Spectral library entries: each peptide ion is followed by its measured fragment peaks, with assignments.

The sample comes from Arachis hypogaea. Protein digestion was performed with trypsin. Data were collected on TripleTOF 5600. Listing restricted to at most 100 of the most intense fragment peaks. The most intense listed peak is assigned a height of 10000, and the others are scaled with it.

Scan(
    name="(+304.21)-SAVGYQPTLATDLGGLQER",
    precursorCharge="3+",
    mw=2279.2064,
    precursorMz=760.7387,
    ms2=[(136.075,9150,"Y immonium"),(143.105,2676),(145.101,2195),(175.118,4138,"y1"),(181.100,4697),(193.097,2998),(201.185,2458),(203.183,3704),(219.197,3430),(255.089,3674),(292.124,2524),(305.204,2190),(305.219,3188),(310.147,1221),(312.199,1217),(313.189,1226),(349.155,1217),(355.168,1838),(362.212,1656),(371.182,1777),(374.227,2491),(392.247,6646,"b1"),(397.188,2258),(401.189,1282),(404.279,1039),(415.202,1704),(424.215,1039),(433.263,1350),(435.283,1947,"a2"),(445.274,2808,"b2-H2O"),(451.323,4226),(463.277,7192,"b2"),(505.318,1282),(530.315,1217),(534.358,2434,"a3"),(539.305,1489),(562.319,2458),(562.351,7710,"b3"),(563.294,1493),(575.287,1170),(580.351,2502),(602.338,3408),(603.320,1595),(618.349,1217),(619.363,10000,"b4"),(619.383,8687),(637.386,1217),(638.362,1591),(648.344,1292),(659.322,3213),(659.351,7397,"y6"),(663.370,1221),(682.232,1217),(707.374,1068),(732.356,1460),(739.404,1287),(754.393,1041),(754.450,2190),(767.409,2256),(772.405,4209),(772.440,8247,"y7"),(781.418,1289),(782.402,1713),(782.446,5405,"b5"),(783.417,2360),(800.364,1109),(836.455,1704),(855.465,1526),(882.479,1284),(883.463,1221),(887.447,1947,"y8"),(887.475,1713),(891.507,1713),(909.495,1170),(910.480,6426),(910.499,6709,"b6"),(910.537,1217),(910.545,1465),(938.435,1282),(944.499,1289),(970.529,1217),(975.573,1217),(988.473,1742),(988.529,4536),(993.519,1109),(1042.561,1530),(1059.520,2458),(1059.564,3899,"y10"),(1064.572,1221),(1090.574,4946,"b8-H2O"),(1109.493,1465),(1154.592,1532),(1172.597,1217),(1172.676,1704),(1173.644,1769),(1273.658,2021,"y12"),(1353.694,1217,"y13-NH3"),(1370.725,6411,"y13"),(1501.864,1465),(1520.712,1063)]
)
Estimated confidence: 99%

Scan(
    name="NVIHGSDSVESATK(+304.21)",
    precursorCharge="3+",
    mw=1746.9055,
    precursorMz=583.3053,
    ms2=[(110.071,6387,"H immonium"),(136.074,3650),(139.086,2708),(143.100,1537),(145.104,2117),(149.117,1832),(153.109,1537),(159.107,2500),(163.105,2113),(169.102,2408),(175.122,1729),(186.117,1537),(186.126,2881,"a2"),(189.083,1450),(195.090,2034),(201.183,6147),(203.186,1398),(205.191,3457),(214.117,1537,"b2"),(219.194,5835),(221.192,3135),(223.203,3074),(251.148,1537),(281.188,2164),(305.220,1729),(312.177,1016),(323.227,3318),(332.163,1471),(373.166,872),(376.250,1400),(385.227,875),(393.169,1204),(397.149,1345,"internal HGSD"),(401.197,961),(404.276,1014),(418.188,1208),(420.282,873),(436.280,1345),(442.264,1345),(447.242,1260,"b4-NH3"),(450.317,961),(451.314,10000,"y1"),(464.252,1736),(464.270,2164,"b4"),(466.165,2184),(476.266,872),(484.181,1973),(485.245,872),(491.309,961),(508.327,1537),(510.221,1256),(520.201,909),(521.296,1884),(522.257,820),(522.360,823),(535.326,1064),(537.230,1588),(552.352,3074),(552.367,4033,"y2"),(555.258,961),(556.275,1257),(560.324,971),(565.227,1591),(565.347,964),(579.317,1017),(623.383,1345),(623.417,1541),(624.319,1260),(654.351,961),(677.360,1400),(687.339,872),(688.390,1345),(697.346,820),(710.417,1921),(710.443,2498,"y4"),(723.346,1921,"b7"),(724.315,964),(775.409,1016),(782.386,820),(792.363,6855,"b8-H2O"),(799.338,961),(806.394,823),(810.329,1345),(810.371,2305,"b8"),(810.395,2305),(811.389,3267),(839.476,820,"y5"),(864.391,823),(881.446,1592,"a9"),(891.421,1152,"b9-H2O"),(891.449,1152),(892.440,1921),(909.409,1537),(909.443,2220,"b9"),(993.458,872),(1021.482,872),(1038.500,2742,"b10"),(1108.501,820,"b11-NH3"),(1181.658,1152),(1303.703,827)]
)
Estimated confidence: 99%

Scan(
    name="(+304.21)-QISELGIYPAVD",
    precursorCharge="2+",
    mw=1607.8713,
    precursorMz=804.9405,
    ms2=[(136.078,3296,"Y immonium"),(138.051,808),(141.099,2920),(147.112,982),(160.090,1127),(161.113,864),(163.107,805),(169.096,6069),(171.116,1127),(172.109,966),(185.086,969),(190.122,805),(191.123,1127),(201.119,892),(201.186,2068),(219.197,1290),(227.106,1009),(232.143,966),(233.109,966,"y2"),(233.131,1127),(240.169,892),(255.089,805),(257.117,848),(261.115,1127),(268.167,3433,"internal PAV"),(279.125,1009),(305.211,1492,"intact tag"),(307.137,644),(323.225,851),(332.163,3108),(355.146,647),(365.204,647),(376.245,805),(401.186,1304),(401.202,5586,"y4"),(401.220,2947),(404.276,1331),(415.224,690),(418.290,1449),(433.250,966),(433.276,2947,"b1"),(451.318,2678),(466.770,1127),(491.229,647),(523.308,1288),(546.344,2118),(548.334,687),(550.365,1009),(564.273,2096,"y5"),(567.322,1052),(601.333,894),(617.295,647),(633.382,1170,"b3"),(637.404,851),(653.368,647),(669.310,647),(673.378,892),(676.399,690),(687.400,805),(693.382,647),(711.396,1055),(738.455,687),(739.357,687),(744.404,966),(752.339,650),(762.393,1449),(762.425,2952,"b4"),(812.462,805),(834.401,966),(846.496,731),(850.467,690),(863.483,1504),(875.453,805),(875.493,2266),(888.430,1009),(897.425,1009),(909.445,969),(914.533,1173,"b6-H2O"),(931.531,1288),(932.469,805),(932.508,2961),(932.537,7822,"b6"),(955.534,690),(1001.492,687),(1017.633,1558),(1042.531,690),(1044.620,1170),(1045.613,10000,"b7"),(1045.653,1465),(1060.511,1127),(1074.548,851),(1108.583,647),(1180.718,854),(1181.658,808),(1208.653,3284),(1208.684,5732,"b8"),(1208.776,692),(1215.537,808),(1295.717,687),(1297.674,647)]
)
Estimated confidence: 99%